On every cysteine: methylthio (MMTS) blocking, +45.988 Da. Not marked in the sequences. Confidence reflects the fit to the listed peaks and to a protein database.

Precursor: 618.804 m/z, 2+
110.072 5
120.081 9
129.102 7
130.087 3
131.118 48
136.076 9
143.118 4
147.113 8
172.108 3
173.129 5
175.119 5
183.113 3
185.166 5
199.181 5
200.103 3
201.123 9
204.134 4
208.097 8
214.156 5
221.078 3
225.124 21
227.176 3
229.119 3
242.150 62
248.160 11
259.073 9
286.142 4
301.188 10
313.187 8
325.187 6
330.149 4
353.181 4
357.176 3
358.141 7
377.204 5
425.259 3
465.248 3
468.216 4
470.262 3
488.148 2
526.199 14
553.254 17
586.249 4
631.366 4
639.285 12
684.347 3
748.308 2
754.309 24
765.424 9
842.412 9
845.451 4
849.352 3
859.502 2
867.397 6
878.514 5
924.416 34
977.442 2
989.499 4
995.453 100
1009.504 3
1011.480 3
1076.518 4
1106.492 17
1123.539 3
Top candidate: LQAGIDLCETK 0.99
Modifications: only the fixed ones
Theoretical neutral mass: 1235.5890 Da
Matched intensity: 63%
Cleavages seen: 9 of 10
Organism: Rattus norvegicus
Precursor neutral mass: 1235.593 Da
Residues whose order the peaks leave open: L1-Q2
Assigned peaks:
110.072 5 none
120.081 9 none
129.102 7 y1-H2O
130.087 3 y1-NH3
131.118 48 none
136.076 9 none
143.118 4 none
147.113 8 y1
172.108 3 int QA-CO
173.129 5 none
175.119 5 none
183.113 3 none
185.166 5 none
199.181 5 none
200.103 3 int QA
201.123 9 int ID-CO
204.134 4 none
208.097 8 none
214.156 5 a2
221.078 3 none
225.124 21 b2-NH3
227.176 3 none
229.119 3 int ID
242.150 62 b2
248.160 11 y2
259.073 9 none
286.142 4 int GID
301.188 10 none
313.187 8 b3
325.187 6 none
330.149 4 none
353.181 4 b4-NH3
357.176 3 int AGID
358.141 7 none
377.204 5 y3
425.259 3 none
465.248 3 none
468.216 4 none
470.262 3 none
488.148 2 none
526.199 14 y4
553.254 17 y10-H2O 2+
586.249 4 none
631.366 4 none
639.285 12 y5
684.347 3 none
748.308 2 none
754.309 24 y6
765.424 9 none
842.412 9 none
845.451 4 none
849.352 3 none
859.502 2 none
867.397 6 y7
878.514 5 none
924.416 34 y8
977.442 2 y9-H2O
989.499 4 none
995.453 100 y9
1009.504 3 none
1011.480 3 none
1076.518 4 none
1106.492 17 y10-NH3
1123.539 3 none

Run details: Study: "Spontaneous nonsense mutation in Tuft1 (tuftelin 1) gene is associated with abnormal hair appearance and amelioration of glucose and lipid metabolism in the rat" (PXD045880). Biological source: Rattus norvegicus. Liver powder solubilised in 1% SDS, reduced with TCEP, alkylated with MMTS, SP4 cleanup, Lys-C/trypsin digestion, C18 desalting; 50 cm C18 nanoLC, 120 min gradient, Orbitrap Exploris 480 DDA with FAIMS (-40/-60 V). Sample conditions: strain: BXH6 recombinant inbred; material: liver; genotype: wild type. Peptides were generated by digestion with trypsin. Mass spectrometer Orbitrap Exploris 480, fragmentation HCD.